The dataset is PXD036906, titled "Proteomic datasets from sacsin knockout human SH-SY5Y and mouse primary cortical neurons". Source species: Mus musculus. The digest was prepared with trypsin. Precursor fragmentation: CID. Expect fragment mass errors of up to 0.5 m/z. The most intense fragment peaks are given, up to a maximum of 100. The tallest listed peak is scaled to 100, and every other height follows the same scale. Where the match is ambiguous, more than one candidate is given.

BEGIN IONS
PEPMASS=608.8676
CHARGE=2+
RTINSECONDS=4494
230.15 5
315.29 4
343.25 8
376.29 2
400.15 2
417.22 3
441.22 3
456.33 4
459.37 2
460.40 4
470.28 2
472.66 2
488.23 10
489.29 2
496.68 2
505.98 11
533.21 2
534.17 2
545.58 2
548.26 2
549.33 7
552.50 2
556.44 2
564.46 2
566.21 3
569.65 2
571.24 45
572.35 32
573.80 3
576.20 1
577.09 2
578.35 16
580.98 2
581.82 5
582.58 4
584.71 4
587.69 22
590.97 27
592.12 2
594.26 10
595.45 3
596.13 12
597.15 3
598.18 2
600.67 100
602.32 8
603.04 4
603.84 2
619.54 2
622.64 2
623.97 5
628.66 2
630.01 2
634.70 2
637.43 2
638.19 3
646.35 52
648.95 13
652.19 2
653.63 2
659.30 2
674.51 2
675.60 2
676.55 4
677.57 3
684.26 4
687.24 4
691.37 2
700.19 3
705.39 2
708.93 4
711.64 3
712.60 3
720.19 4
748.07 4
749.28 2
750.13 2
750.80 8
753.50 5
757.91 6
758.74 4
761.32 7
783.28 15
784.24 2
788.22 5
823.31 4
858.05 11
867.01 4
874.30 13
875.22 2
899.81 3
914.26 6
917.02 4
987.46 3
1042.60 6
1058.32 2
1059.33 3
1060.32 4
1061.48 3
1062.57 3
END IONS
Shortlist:
* (+229.16)-IIDIVMQR - 99%
Elemental formula: C51[13C]4H98N13[15N]O14S
Calculated mass: 1215.7212 Da
Precursor mass error: -0.5 ppm
Share of listed intensity explained: 39%
Bond coverage: 6 of 7
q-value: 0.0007
From protein: Kinesin-like protein KIF21B (Kif21b, Q9QXL1)
Position in protein: 924-931
Precursor neutral mass: 1215.721 Da
Peak labels: b1+ at 343.25 | b2+ at 456.33 | y4+ at 533.21 | b3+ at 571.24 | precursor-NH3++ at 600.67 | y5+ at 646.35 | b4+ at 684.26 | y6+ at 761.32 | b5+ at 783.28 | b5+ M+1 at 784.24 | y7+ at 874.30 | y7+ M+1 at 875.22 | b7+ at 1042.60